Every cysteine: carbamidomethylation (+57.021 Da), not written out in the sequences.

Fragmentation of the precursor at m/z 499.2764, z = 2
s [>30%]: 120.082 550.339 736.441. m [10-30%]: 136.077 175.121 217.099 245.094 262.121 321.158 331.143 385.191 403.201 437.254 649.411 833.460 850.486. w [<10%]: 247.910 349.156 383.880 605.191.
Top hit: FNSVLVYR (near certain)
Elemental formula: C47H72N12O12; Precursor mass error: -1.0 ppm; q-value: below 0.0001
Identified fragments:
| m/z | ion |
|---|---|
| 175.121 | y1 +R |
| 437.254 | y3 +VY |
| 550.339 | y4 +L |
| 649.411 | y5 +V |
| 736.441 | y6 +S |
| 850.486 | y7 +N |
| 262.121 | b2 +FN |
| 349.156 | b3 +S |
| 833.460 | y7-NH3 |
| 245.094 | b2-NH3 |
| 331.143 | b3-H2O |
| 321.158 | a3 |
| 120.082 | imm. F |
| 136.077 | imm. Y |

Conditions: The peptides come from proteins digested with trypsin. Measured on Orbitrap Exploris 480 (HCD).